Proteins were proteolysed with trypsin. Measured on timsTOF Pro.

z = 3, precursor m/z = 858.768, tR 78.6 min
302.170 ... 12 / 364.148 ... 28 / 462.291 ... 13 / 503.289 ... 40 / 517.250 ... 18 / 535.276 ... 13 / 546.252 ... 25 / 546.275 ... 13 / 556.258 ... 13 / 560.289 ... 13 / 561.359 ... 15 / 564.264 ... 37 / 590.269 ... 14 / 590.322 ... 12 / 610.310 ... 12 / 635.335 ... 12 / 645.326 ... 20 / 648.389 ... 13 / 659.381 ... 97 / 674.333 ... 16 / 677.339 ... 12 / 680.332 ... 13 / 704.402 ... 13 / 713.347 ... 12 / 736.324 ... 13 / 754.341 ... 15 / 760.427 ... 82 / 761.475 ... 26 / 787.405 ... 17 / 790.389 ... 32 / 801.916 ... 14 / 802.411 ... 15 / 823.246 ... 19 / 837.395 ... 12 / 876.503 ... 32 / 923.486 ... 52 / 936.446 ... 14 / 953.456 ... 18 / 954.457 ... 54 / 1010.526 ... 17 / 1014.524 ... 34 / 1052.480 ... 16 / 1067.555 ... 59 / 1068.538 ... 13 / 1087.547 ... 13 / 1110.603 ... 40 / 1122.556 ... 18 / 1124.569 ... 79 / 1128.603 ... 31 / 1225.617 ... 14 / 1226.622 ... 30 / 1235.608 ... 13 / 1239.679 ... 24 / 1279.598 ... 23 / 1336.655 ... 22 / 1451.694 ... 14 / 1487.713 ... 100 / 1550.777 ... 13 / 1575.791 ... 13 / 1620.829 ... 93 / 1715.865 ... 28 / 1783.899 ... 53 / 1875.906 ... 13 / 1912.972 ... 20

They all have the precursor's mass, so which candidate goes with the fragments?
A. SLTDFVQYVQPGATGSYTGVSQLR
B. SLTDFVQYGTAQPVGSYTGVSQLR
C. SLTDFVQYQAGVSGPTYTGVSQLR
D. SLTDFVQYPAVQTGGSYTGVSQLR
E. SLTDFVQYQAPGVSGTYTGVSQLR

The answer is SLTDFVQYPAVQTGGSYTGVSQLR, option D. How many b and y ions does each candidate match? 11 for A, 11 for B, 10 for C, 15 for D and 10 for E.

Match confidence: 0.99
Assignments: 302.170 b3 | 364.148 int. TDF | 503.289 y4 | 546.252 b5-H2O | 564.264 b5 | 645.326 b6-H2O | 659.381 y6 | 677.339 y13²⁺ | 760.427 y7 | 801.916 y16-H2O²⁺ | 802.411 y16-NH3²⁺ | 923.486 y8 | 936.446 b8-H2O | 954.457 b8 | 1010.526 y9 | 1067.555 y10 | 1122.556 b10 | 1124.569 y11 | 1225.617 y12 | 1235.608 y23-NH3²⁺ | 1336.655 y13-NH3 | 1620.829 y16 | 1783.899 y17